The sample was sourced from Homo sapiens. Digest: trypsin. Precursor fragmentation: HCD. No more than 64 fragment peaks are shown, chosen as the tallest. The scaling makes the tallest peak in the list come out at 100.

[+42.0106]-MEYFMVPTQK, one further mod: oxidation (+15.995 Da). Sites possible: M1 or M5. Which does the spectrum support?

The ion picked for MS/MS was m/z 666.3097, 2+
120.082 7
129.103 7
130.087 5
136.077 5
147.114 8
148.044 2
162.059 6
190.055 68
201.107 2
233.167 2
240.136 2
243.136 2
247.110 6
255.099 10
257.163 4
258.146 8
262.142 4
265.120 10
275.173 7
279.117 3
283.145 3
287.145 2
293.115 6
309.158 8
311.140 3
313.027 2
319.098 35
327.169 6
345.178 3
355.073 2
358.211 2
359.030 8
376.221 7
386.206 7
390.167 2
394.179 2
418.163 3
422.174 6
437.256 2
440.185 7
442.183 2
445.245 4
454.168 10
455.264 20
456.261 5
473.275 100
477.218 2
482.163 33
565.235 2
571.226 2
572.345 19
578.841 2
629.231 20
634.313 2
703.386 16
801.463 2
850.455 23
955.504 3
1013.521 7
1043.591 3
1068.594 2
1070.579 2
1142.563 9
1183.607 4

The evidence from b(1) at 190.055, b(2) at 319.098 and b(3) at 482.163 fits M1 and not M5. M1 is the site: [+42.0106]-M[+15.9949]EYFMVPTQK.

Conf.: 0.99
Fragment matches: 120.08 is imm(F) | 129.10 is y(1)-H2O | 130.09 is y(1)-NH3 | 136.08 is imm(Y) | 147.11 is y(1) | 162.06 is a(1) | 190.06 is b(1) | 255.10 is b(2)-CH4SO | 257.16 is y(2)-H2O | 258.15 is y(2)-NH3 | 265.12 is int(EY-CO) | 275.17 is y(2) | 279.12 is int(FM) | 283.15 is int(YF-CO) | 293.12 is int(EY) | 309.16 is int(PTQ-H2O) | 311.14 is int(YF) | 319.10 is b(2) | 327.17 is int(PTQ) | 358.21 is y(3)-H2O | 376.22 is y(3) | 418.16 is b(3)-CH4SO | 422.17 is int(EYF-H2O) | 440.19 is int(EYF) | 442.18 is int(YFM) | 454.17 is a(3) | 455.26 is y(4)-H2O | 473.28 is y(4) | 482.16 is b(3) | 565.24 is b(4)-CH4SO | 571.23 is int(EYFM) | 572.35 is y(5) | 629.23 is b(4) | 634.31 is parent-CH4SO(2+) | 703.39 is y(6) | 850.46 is y(7) | 1013.52 is y(8) | 1142.56 is y(9)